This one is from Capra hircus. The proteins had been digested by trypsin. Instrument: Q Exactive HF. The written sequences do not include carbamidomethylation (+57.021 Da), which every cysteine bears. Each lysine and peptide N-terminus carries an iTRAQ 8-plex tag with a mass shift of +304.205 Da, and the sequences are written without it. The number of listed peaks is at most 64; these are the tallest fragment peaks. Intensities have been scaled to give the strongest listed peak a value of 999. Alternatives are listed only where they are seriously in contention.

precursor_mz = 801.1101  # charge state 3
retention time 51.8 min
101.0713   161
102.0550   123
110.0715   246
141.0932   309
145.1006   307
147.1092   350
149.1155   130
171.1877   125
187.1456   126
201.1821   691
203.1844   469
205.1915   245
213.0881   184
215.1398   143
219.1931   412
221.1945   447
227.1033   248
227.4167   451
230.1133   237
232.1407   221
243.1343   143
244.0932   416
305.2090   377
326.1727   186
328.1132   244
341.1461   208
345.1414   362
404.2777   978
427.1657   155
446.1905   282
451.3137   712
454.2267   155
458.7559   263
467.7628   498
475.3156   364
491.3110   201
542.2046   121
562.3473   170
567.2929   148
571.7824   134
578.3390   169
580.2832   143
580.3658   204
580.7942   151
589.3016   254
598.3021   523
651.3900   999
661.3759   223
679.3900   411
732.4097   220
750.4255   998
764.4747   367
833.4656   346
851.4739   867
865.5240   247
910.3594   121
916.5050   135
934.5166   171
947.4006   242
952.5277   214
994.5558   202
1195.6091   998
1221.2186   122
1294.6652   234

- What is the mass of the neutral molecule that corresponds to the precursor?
  Multiplying (m/z − 1.00728) by 3 gives a neutral mass of 2400.308 Da.

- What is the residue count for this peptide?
  17 residues.

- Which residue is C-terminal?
  Lysine (K).

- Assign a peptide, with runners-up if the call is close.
  VSSTATTQDVLETLAEK [confident]

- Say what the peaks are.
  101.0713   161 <Q immonium>
102.0550   123 <E immonium>
110.0715   246 <?>
141.0932   309 <?>
145.1006   307 <?>
147.1092   350 <?>
149.1155   130 <?>
171.1877   125 <?>
187.1456   126 <?>
201.1821   691 <?>
203.1844   469 <?>
205.1915   245 <?>
213.0881   184 <?>
215.1398   143 <int TL>
219.1931   412 <?>
221.1945   447 <?>
227.1033   248 <?>
227.4167   451 <?>
230.1133   237 <int TQ>
232.1407   221 <?>
243.1343   143 <int LE>
244.0932   416 <int QD>
305.2090   377 <intact tag>
326.1727   186 <?>
328.1132   244 <?>
341.1461   208 <?>
345.1414   362 <int TQD>
404.2777   978 <b1>
427.1657   155 <?>
446.1905   282 <?>
451.3137   712 <y1>
454.2267   155 <?>
458.7559   263 <?>
467.7628   498 <?>
475.3156   364 <?>
491.3110   201 <b2>
542.2046   121 <?>
562.3473   170 <y2-H2O>
567.2929   148 <?>
571.7824   134 <?>
578.3390   169 <b3>
580.2832   143 <?>
580.3658   204 <y2>
580.7942   151 <?>
589.3016   254 <?>
598.3021   523 <?>
651.3900   999 <y3>
661.3759   223 <y9(2+)>
679.3900   411 <b4>
732.4097   220 <b5-H2O>
750.4255   998 <b5>
764.4747   367 <y4>
833.4656   346 <b6-H2O>
851.4739   867 <b6>
865.5240   247 <y5>
910.3594   121 <?>
916.5050   135 <?>
934.5166   171 <b7-H2O>
947.4006   242 <?>
952.5277   214 <b7>
994.5558   202 <y6>
1195.6091   998 <b9>
1221.2186   122 <?>
1294.6652   234 <b10>

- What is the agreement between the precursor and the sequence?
  theoretical_mz=801.1142; error=-5.2 ppm.

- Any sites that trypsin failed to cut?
  There are none.

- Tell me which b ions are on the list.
  b1, b2, b3, b4, b5, b6, b7, b9 and b10.